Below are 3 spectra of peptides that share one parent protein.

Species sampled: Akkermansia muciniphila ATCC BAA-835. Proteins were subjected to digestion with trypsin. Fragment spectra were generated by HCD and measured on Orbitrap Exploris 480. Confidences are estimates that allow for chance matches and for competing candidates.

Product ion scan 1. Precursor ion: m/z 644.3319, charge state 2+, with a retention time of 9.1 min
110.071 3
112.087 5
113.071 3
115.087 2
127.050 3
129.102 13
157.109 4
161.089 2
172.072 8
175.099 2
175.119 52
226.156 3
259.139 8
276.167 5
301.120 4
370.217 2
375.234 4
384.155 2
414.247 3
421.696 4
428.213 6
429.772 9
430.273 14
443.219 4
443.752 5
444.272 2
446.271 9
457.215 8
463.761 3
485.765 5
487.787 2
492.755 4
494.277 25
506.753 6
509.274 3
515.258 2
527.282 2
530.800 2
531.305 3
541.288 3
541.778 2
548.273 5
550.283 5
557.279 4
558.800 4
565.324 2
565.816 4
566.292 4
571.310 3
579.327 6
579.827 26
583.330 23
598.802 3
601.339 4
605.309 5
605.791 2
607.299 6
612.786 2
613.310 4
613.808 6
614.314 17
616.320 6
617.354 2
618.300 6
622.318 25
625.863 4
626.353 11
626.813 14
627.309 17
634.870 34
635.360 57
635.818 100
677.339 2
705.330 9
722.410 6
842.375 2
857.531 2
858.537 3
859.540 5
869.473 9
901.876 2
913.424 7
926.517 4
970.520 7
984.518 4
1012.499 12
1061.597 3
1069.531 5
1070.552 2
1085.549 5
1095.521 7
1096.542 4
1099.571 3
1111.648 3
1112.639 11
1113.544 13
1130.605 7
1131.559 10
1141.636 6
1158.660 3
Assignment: GNETFRHAVTR [99%]
Fragment ions:
110.071	H immonium
112.087	R-NH3 immonium
157.109	y1-H2O
172.072	b2
175.119	y1
259.139	y2-NH3
276.167	y2
301.120	b3
370.217	y6++
375.234	y3
384.155	b4-H2O
421.696	b7++
443.752	y7++
446.271	y4
457.215	b8++
485.765	y8-NH3++
494.277	y8++
506.753	b9++
548.273	b10-H2O++
550.283	y9-NH3++
557.279	b10++
558.800	y9++
565.324	y5-H2O
583.330	y5
607.299	y10-NH3++
635.818	parent-NH3++
677.339	a6
705.330	b6
722.410	y6-NH3
842.375	b7
869.473	y7-NH3
913.424	b8
970.520	y8-NH3
1012.499	b9
1085.549	a10
1095.521	b10-H2O
1099.571	y9-NH3
1113.544	b10

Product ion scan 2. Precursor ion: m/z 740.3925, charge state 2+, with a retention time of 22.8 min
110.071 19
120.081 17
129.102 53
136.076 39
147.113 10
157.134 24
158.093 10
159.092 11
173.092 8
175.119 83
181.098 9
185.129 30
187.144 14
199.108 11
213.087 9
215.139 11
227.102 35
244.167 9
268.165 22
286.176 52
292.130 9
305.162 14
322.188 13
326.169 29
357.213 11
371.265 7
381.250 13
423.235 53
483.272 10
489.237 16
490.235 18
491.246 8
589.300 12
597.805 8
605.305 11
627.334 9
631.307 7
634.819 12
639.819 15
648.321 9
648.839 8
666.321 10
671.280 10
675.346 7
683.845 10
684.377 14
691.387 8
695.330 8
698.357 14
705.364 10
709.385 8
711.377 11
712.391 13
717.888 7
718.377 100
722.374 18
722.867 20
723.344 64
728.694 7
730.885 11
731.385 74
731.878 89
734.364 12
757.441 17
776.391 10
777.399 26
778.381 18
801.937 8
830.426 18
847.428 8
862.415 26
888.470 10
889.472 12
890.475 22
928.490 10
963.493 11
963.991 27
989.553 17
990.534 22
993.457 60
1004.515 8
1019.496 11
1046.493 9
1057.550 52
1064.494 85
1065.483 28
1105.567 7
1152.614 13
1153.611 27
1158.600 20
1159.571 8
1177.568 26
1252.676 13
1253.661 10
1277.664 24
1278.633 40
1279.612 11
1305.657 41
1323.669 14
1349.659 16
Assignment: LATLAMRGNETFR [99%]
Fragment ions:
120.081	F immonium
157.134	a2
158.093	y1-NH3
173.092	int AT
175.119	y1
185.129	b2
187.144	int TL-CO
215.139	int TL
268.165	b3-H2O
286.176	b3
305.162	y2-NH3
322.188	y2
357.213	int ATLA
381.250	b4-H2O
423.235	y3
589.300	y10-NH3++
597.805	y10++
639.819	y11-NH3++
648.321	y11++
666.321	y5
683.845	y12++
723.344	y6
731.385	parent-H2O++
731.878	parent-NH3++
757.441	b7
862.415	y7-NH3
993.457	y8-NH3
1057.550	b10
1064.494	y9-NH3
1158.600	b11
1177.568	y10-NH3
1277.664	a12
1278.633	y11-NH3
1305.657	b12
1349.659	y12-NH3

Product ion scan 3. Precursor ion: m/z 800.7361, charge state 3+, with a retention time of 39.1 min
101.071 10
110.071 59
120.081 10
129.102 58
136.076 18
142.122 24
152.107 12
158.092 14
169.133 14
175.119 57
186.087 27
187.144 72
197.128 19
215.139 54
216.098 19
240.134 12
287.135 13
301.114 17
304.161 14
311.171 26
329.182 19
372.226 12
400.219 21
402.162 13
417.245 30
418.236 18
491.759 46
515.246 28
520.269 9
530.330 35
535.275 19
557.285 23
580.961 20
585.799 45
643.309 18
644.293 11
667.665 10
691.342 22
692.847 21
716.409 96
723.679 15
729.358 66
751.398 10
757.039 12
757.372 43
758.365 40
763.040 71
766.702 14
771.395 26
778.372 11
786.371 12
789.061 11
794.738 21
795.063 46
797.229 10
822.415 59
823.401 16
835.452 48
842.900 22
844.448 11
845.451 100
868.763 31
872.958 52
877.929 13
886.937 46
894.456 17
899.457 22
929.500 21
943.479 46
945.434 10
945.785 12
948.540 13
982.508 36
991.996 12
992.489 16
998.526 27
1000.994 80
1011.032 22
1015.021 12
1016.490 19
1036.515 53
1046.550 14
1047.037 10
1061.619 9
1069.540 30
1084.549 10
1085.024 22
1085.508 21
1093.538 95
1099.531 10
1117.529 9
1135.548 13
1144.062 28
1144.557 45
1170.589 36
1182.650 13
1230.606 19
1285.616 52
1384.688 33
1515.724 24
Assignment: LTNADLEKMVDTSHEWIIER [99%]
Fragment ions:
110.071	H immonium
158.092	y1-NH3
175.119	y1
186.087	int NA
187.144	a2
197.128	b2-H2O
215.139	b2
216.098	int TN
287.135	y2-NH3
301.114	int NAD
304.161	y2
311.171	b3-H2O
329.182	b3
372.226	a4
400.219	b4
402.162	int TNAD
417.245	y3
491.759	y7++
515.246	b5
530.330	y4
535.275	y8++
585.799	y9++
643.309	y10++
691.342	y17+++
692.847	y11++
716.409	y5
729.358	y18+++
757.372	b7
758.365	y12++
763.040	y19+++
778.372	b14++
794.738	parent-H2O+++
795.063	parent-NH3+++
822.415	y13++
842.900	b15++
845.451	y6
877.929	y14-H2O++
886.937	y14++
943.479	y15++
982.508	y7
1000.994	y16++
1036.515	y17++
1069.540	y8
1085.024	y18-NH3++
1093.538	y18++
1135.548	y19-NH3++
1144.062	y19++
1144.557	y19++ isotope
1170.589	y9
1230.606	b11
1285.616	y10
1384.688	y11
1515.724	y12

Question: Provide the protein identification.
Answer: Beta-ketoacyl-[acyl-carrier-protein] synthase III (fabH, B2UPJ0).

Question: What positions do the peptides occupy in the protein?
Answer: LTNADLEKMVDTSHEWIIER (28-47), LATLAMRGNETFR (224-236), GNETFRHAVTR (231-241).

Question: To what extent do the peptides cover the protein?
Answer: Coverage 11% (38/339 residues).